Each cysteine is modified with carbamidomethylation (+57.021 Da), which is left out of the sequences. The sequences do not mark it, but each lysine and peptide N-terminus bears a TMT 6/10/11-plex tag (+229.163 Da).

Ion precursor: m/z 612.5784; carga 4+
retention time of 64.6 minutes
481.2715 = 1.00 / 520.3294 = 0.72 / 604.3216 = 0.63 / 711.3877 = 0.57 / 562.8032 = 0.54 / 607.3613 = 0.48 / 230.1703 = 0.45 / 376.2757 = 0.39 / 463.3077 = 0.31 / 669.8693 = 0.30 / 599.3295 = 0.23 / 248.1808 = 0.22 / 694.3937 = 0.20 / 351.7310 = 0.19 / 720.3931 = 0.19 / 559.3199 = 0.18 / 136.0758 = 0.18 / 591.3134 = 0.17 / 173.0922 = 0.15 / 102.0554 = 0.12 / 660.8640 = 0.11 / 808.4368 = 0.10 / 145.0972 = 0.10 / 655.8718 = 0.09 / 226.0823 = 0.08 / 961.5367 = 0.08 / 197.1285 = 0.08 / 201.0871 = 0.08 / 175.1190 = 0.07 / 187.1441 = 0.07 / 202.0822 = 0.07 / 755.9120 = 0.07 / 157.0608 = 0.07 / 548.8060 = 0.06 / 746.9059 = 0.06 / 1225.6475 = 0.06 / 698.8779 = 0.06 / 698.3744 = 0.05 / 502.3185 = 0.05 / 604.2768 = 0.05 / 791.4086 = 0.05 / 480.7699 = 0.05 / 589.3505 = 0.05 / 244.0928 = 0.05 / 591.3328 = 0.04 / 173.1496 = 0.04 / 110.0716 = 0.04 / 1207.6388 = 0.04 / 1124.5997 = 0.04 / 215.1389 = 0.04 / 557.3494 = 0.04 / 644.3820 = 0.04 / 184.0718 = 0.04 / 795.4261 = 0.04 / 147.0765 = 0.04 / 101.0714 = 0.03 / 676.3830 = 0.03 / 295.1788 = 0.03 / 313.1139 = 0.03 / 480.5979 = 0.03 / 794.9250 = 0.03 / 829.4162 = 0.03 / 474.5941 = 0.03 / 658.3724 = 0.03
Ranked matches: {"KDSGDYTITAENSSGSK": "99%"}
PTMs: only the fixed ones | Theoretical neutral mass: 2446.2796 Da | Mass error: +2.0 ppm | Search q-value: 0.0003 | Protein match: Titin (Ttn, A2ASS6) | Taxon: Mus musculus | Order taken from the database: K1-D2, S3-D5
Annotated peaks:
481.2715 = 1.00 = b(5)++ / 520.3294 = 0.72 = y(3) / 604.3216 = 0.63 = b(7)-H2O++ / 711.3877 = 0.57 = b(9)-H2O++ / 562.8032 = 0.54 = b(6)++ / 607.3613 = 0.48 = y(4) / 230.1703 = 0.45 = intact tag / 376.2757 = 0.39 = y(1) / 463.3077 = 0.31 = y(2) / 669.8693 = 0.30 = b(8)++ / 599.3295 = 0.23 = ? / 248.1808 = 0.22 = ? / 694.3937 = 0.20 = y(5) / 351.7310 = 0.19 = b(2)++ / 720.3931 = 0.19 = b(9)++ / 559.3199 = 0.18 = ? / 136.0758 = 0.18 = imm(Y) / 591.3134 = 0.17 = ? / 173.0922 = 0.15 = int(TA) / 102.0554 = 0.12 = imm(E) / 660.8640 = 0.11 = b(8)-H2O++ / 808.4368 = 0.10 = y(6) / 145.0972 = 0.10 = int(TA-CO) / 655.8718 = 0.09 = ? / 226.0823 = 0.08 = int(EN-H2O) / 961.5367 = 0.08 = b(5) / 197.1285 = 0.08 = int(TI-H2O) / 201.0871 = 0.08 = int(AE) / 175.1190 = 0.07 = ? / 187.1441 = 0.07 = int(TI-CO) / 202.0822 = 0.07 = int(NS) / 755.9120 = 0.07 = b(10)++ / 157.0608 = 0.07 = ? / 548.8060 = 0.06 = ? / 746.9059 = 0.06 = b(10)-H2O++ / 1225.6475 = 0.06 = b(7) / 698.8779 = 0.06 = ? / 698.3744 = 0.05 = ? / 502.3185 = 0.05 = y(3)-H2O / 604.2768 = 0.05 = ? / 791.4086 = 0.05 = y(6)-NH3 / 480.7699 = 0.05 = ? / 589.3505 = 0.05 = y(4)-H2O / 244.0928 = 0.05 = int(EN) / 591.3328 = 0.04 = ? / 173.1496 = 0.04 = ? / 110.0716 = 0.04 = ? / 1207.6388 = 0.04 = b(7)-H2O / 1124.5997 = 0.04 = b(6) / 215.1389 = 0.04 = int(TI) / 557.3494 = 0.04 = ? / 644.3820 = 0.04 = ? / 184.0718 = 0.04 = int(NS-H2O) / 795.4261 = 0.04 = ? / 147.0765 = 0.04 = ? / 101.0714 = 0.03 = ? / 676.3830 = 0.03 = y(5)-H2O / 295.1788 = 0.03 = y(4)-H2O++ / 313.1139 = 0.03 = ? / 480.5979 = 0.03 = ? / 794.9250 = 0.03 = ? / 829.4162 = 0.03 = ? / 474.5941 = 0.03 = ? / 658.3724 = 0.03 = ?

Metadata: The analysed material came from Mus musculus. Sample details: material: heart; mixed conditions: sexes and strains or genotypes in one TMT set; fraction: 3. Digestion was done with trypsin. The fragmentation method was HCD, and the measurements were made on Q Exactive HF.